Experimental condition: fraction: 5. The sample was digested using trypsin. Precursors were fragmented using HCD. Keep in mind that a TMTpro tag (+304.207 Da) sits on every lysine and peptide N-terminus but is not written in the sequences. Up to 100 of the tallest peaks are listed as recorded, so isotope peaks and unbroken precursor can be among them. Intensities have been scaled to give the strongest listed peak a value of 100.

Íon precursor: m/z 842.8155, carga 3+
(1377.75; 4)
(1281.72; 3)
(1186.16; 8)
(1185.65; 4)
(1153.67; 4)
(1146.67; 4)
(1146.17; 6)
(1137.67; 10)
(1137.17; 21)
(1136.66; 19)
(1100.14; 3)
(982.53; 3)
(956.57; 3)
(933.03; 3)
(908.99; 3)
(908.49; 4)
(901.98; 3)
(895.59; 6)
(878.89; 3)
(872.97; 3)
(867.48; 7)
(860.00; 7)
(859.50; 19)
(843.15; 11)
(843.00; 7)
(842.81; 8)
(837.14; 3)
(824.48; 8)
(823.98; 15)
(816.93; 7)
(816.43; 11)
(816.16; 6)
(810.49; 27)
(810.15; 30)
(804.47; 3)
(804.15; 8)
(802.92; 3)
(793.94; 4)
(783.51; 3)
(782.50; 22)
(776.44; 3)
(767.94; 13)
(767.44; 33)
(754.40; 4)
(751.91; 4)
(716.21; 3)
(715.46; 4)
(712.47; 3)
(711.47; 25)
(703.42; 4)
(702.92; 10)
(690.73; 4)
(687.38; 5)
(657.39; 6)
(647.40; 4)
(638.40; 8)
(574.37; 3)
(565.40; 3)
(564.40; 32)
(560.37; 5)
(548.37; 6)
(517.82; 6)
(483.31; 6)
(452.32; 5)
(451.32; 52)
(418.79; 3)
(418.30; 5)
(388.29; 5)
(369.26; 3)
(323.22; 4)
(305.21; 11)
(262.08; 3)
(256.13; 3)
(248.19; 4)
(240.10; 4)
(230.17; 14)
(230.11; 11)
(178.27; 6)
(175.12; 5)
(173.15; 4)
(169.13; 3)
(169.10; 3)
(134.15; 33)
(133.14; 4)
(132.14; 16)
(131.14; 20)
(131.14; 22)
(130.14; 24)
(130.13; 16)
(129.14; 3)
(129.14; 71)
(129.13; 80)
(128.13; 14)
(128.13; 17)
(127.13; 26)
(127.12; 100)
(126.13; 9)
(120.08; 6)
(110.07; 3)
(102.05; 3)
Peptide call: KVES[Phospho]LQEEIAFLK (99%)
Share of listed intensity explained: 78%; Backbone bonds with an ion: 11 of 12; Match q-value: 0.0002
Ion assignments: 102.05 is imm E, 120.08 is imm F, 126.13 is tag reporter, 127.12 is tag reporter, 127.13 is tag reporter, 128.13 is tag reporter, 128.13 is tag reporter, 129.13 is tag reporter, 129.14 is tag reporter, 129.14 is tag reporter, 130.13 is tag reporter, 130.14 is tag reporter, 131.14 is tag reporter, 131.14 is tag reporter, 132.14 is tag reporter, 133.14 is tag reporter, 134.15 is tag reporter, 305.21 is whole tag, 369.26 is b1^2, 418.79 is b2^2, 451.32 is y1, 452.32 is y1 M+1, 483.31 is b3^2, 517.82 is b4-H3PO4^2, 564.40 is y2, 565.40 is y2 M+1, 574.37 is b5-H3PO4^2, 638.40 is b6-H3PO4^2, 687.38 is b6^2, 702.92 is b7-H3PO4^2, 703.42 is b7-H3PO4^2 M+1, 711.47 is y3, 712.47 is y3 M+1, 751.91 is b7^2, 767.44 is b8-H3PO4^2, 767.94 is b8-H3PO4^2 M+1, 782.50 is y4, 783.51 is y4 M+1, 810.15 is precursor-H3PO4^3, 810.49 is precursor-H3PO4^3 M+1, 816.43 is b8^2, 816.93 is b8^2 M+1, 823.98 is b9-H3PO4^2, 824.48 is b9-H3PO4^2 M+1, 837.14 is precursor-NH3^3, 842.81 is precursor^3, 843.15 is precursor^3 M+1, 859.50 is b10-H3PO4^2, 860.00 is b10-H3PO4^2 M+1, 872.97 is b9^2, 895.59 is y5, 908.49 is b10^2, 908.99 is b10^2 M+1, 933.03 is b11-H3PO4^2, 1153.67 is y7, 1281.72 is y8